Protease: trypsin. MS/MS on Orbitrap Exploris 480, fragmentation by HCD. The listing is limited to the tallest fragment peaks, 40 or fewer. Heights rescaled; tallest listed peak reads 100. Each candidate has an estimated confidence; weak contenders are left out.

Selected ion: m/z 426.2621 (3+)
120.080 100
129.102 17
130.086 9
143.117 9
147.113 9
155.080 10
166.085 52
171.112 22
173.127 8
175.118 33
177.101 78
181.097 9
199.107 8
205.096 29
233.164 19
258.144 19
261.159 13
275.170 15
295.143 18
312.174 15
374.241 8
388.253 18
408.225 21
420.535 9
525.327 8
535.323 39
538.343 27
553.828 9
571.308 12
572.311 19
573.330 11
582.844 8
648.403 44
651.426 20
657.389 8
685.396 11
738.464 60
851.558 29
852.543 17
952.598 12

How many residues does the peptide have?
12 residues long.

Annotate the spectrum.
175.118 = y1 | 312.174 = y2 | 538.343 = y4 | 651.426 = y5 | 738.464 = y6 | 851.558 = y7 | 952.598 = y8 | 525.327 = y9++ | 553.828 = y10++ | 171.112 = b2 | 261.159 = y4-NH3++ | 573.330 = y11-H2O++ | 408.225 = b5-H2O | 143.117 = a2

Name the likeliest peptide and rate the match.
IGGPTLSIILHR - 99%

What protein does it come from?
Telomere length regulation protein clk-2 (clk-2, Q95YE9), residues 666 to 677.

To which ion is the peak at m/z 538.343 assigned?
The ion observed at m/z 538.343 is y4. It represents the last 4 residues (ILHR), charge 1+.

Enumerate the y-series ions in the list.
y1, y2, y4, y5, y6, y7, y8, y9 and y10.